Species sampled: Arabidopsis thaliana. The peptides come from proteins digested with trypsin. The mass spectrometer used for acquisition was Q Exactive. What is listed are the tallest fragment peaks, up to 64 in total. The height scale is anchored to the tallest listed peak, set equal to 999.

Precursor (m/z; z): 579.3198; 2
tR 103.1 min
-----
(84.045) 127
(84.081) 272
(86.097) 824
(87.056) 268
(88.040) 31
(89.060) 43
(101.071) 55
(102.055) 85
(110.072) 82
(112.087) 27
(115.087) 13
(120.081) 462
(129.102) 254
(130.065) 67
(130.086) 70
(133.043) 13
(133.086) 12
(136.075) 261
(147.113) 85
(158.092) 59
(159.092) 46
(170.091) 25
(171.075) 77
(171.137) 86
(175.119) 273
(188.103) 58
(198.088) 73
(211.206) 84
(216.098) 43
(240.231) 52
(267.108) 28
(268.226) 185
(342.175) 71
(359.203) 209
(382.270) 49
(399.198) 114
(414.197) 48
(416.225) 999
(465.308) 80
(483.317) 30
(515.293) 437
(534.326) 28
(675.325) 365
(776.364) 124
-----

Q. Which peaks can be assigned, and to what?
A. y4+ 416.225, y5+ 515.293, y6+ 675.325, y1+ 175.119, immonium N 87.056, y3+ 359.203, b1+ 268.226, y7+ 776.364, y4-NH3+ 399.198, b3-H2O+ 465.308, internal NT-H2O 198.088, y3-NH3+ 342.175, y1-NH3+ 158.092, internal NT-CO 188.103, a1+ 240.231, b2+ 382.270, internal NT 216.098, b3+ 483.317, immonium R-NH3 112.087, immonium C(cam) 133.043

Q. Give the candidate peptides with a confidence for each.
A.
1. [+210.1984]-GNTC[+57.0215]VGPSR (0.90)